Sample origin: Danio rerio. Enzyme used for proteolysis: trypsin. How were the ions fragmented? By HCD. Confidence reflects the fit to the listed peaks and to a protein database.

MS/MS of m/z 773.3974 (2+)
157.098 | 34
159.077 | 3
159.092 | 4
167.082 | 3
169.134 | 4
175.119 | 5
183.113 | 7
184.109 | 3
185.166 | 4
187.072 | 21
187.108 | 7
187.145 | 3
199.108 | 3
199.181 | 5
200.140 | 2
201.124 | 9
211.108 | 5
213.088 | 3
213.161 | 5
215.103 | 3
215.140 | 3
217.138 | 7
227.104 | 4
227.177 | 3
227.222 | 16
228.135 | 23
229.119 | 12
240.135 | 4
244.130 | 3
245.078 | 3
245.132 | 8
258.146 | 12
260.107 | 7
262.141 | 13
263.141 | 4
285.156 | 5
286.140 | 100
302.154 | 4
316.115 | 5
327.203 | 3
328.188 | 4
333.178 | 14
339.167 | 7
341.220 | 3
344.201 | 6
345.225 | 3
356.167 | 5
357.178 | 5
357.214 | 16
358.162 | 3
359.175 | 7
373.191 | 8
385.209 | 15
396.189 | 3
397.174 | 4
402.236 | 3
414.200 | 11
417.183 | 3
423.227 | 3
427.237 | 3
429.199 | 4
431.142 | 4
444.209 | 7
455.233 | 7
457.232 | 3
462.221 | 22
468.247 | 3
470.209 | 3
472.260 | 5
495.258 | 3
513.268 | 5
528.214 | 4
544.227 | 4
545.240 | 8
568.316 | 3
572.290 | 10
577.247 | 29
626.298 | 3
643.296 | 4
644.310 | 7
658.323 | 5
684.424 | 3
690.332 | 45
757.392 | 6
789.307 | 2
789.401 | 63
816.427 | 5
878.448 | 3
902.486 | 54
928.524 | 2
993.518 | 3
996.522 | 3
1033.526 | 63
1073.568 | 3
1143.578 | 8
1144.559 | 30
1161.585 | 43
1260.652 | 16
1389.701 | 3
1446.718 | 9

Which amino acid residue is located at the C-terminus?
K, that is, lysine.

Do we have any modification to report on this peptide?
Yes, list deamidation on Q3.

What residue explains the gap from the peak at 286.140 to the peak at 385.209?
The gap amounts to 99.069; the matching residue is valine (V) at residue mass 99.068.

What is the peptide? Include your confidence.
VGQ[Deamidated]VQMIVLDEADK - 0.99

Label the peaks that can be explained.
286.14: b3, 789.40: y7, 1033.53: y9, 902.49: y8, 690.33: y6, 1161.59: y10, 157.10: b2, 1144.56: y10-NH3, 577.25: y5, 228.14: int(VQ), 462.22: y4, 187.07: int(GQ[Deamidated]), 1260.65: y11, 357.21: a4, 385.21: b4, 333.18: y3, 262.14: y2, 258.15: a3, 229.12: int(Q[Deamidated]V), 414.20: int(GQ[Deamidated]VQ), 572.29: y10-H2O^2+, 201.12: int(Q[Deamidated]V-CO), 1446.72: y13, 245.13: int(MI), 1143.58: y10-H2O, 373.19: int(QMI), 444.21: y4-H2O, 217.14: int(MI-CO), 644.31: b6, 359.18: int(VQM), 260.11: int(QM), 344.20: int(MIV), 757.39: b7, 213.16: int(IV), 472.26: int(VQMI), 513.27: b5, 357.18: int(Q[Deamidated]VQ), 316.12: int(DEA), 431.14: int(DEAD), 429.20: int(LDEA), 185.17: int(IV-CO), 328.19: int(VLD), 244.13: y2-H2O, 626.30: b6-H2O, 358.16: int(LDE), 457.23: int(VLDE), 245.08: int(DE), 495.26: b5-H2O, 159.08: int(GQ[Deamidated]-CO), 1389.70: y12, 200.14: int(VQ-CO)

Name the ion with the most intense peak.
Ion b3 is the peak at m/z 286.140: the first 3 residues (VGQ), charge 1+.

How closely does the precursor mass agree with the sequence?
The calculated m/z comes out at 773.3951, for an error of +3.0 ppm.